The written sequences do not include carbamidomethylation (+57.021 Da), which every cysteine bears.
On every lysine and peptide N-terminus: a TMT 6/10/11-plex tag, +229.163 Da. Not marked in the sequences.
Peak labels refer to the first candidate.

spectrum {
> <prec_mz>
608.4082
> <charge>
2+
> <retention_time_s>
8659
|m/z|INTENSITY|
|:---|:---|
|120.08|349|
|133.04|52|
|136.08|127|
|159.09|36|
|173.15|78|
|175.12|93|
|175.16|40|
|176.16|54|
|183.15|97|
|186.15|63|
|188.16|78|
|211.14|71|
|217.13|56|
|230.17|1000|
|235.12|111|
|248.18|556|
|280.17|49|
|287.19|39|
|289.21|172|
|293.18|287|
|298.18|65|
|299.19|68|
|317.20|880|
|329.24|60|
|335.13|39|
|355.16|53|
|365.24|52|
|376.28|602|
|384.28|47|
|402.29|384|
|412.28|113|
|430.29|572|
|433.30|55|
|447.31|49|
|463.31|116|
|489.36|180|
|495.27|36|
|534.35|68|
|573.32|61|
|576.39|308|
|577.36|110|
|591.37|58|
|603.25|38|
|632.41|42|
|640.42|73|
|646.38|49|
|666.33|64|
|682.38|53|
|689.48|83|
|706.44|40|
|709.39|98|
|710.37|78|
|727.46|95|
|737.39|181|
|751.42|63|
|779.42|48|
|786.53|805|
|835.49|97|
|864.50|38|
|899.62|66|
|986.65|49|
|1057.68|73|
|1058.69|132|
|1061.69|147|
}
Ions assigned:
- y1, 376.28
- y2, 489.36
- y3, 576.39
- y4, 689.48
- y5, 786.53
- y6, 899.62
- b1, 317.20
- b2, 430.29
- b4, 640.42
- b5, 727.46
- b2-H2O, 412.28
- a1, 289.21
- a2, 402.29
- int(IP-CO), 183.15
- int(IP), 211.14
- int(PLS-H2O), 280.17
- int(PLS), 298.18
- tag ion, 230.17
Sequences that fit:
  SIPLSIK | 0.80
  SLPLSLK | 0.20
Mass alone cannot separate the I and L versions.

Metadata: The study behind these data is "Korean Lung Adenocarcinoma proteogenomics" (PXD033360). Source species: Homo sapiens. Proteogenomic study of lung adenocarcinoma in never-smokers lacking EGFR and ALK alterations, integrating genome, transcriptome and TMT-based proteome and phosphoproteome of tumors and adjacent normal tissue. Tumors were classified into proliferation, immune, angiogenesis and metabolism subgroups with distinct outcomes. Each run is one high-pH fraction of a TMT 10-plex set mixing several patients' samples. Conditions of this sample: material: lung tissue; clinical group: never-smoker lung adenocarcinoma without EGFR or ALK alteration; extract: tryptic peptides, high-pH reversed-phase fraction, global proteome; fraction: 1. Enzyme: trypsin. Instrument = Q Exactive; fragmentation = HCD.